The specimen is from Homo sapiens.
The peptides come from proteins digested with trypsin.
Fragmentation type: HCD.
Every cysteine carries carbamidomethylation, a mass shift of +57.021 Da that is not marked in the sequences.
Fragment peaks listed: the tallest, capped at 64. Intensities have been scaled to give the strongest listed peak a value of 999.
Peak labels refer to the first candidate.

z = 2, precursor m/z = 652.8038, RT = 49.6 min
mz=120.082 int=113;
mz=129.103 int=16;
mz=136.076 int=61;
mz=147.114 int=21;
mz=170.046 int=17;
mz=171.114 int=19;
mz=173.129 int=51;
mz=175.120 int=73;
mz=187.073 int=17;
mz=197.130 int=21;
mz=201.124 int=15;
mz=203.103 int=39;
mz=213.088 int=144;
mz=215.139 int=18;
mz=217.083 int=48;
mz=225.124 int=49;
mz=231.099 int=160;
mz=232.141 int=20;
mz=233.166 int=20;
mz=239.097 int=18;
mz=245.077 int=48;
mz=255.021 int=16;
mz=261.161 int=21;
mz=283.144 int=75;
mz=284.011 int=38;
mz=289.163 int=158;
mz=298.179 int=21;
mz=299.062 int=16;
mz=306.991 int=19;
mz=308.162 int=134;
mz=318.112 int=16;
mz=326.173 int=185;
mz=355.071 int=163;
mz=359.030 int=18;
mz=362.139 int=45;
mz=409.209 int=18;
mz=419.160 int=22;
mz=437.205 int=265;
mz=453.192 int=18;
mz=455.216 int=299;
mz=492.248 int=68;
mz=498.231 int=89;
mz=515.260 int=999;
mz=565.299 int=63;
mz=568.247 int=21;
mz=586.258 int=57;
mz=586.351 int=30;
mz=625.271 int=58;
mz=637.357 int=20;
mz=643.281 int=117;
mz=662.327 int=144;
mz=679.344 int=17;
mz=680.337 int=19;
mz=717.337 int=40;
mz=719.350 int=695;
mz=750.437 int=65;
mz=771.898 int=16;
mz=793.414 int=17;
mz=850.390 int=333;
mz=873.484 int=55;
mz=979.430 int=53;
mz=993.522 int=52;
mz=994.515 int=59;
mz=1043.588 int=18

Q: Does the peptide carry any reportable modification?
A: Yes. What should be reported: cyclisation to pyroglutamate on the N-terminus.

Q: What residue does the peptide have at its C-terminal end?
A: R (arginine).

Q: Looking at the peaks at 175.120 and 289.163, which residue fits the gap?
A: The two peaks differ by 114.043; this matches asparagine (N), residue mass 114.043.

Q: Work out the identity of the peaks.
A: 120.08 (Imm-F) | 175.12 (y1) | 197.13 (a2) | 203.10 (internal TE-CO) | 213.09 (internal TE-H2O) | 215.14 (internal LT) | 225.12 (b2) | 231.10 (internal TE) | 289.16 (y2) | 298.18 (a3) | 308.16 (b3-H2O) | 318.11 (internal EMG) | 326.17 (b3) | 362.14 (internal TEM) | 419.16 (internal TEMG) | 437.21 (b4-H2O) | 455.22 (b4) | 498.23 (y4-NH3) | 515.26 (y4) | 568.25 (b5-H2O) | 586.26 (b5) | 625.27 (b6-H2O) | 643.28 (b6) | 662.33 (y5) | 719.35 (y6) | 850.39 (y7) | 979.43 (y8)

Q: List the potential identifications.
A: [-17.0265]-QLTEMGFPENR
Est. probability: 0.99
Alternatives: none close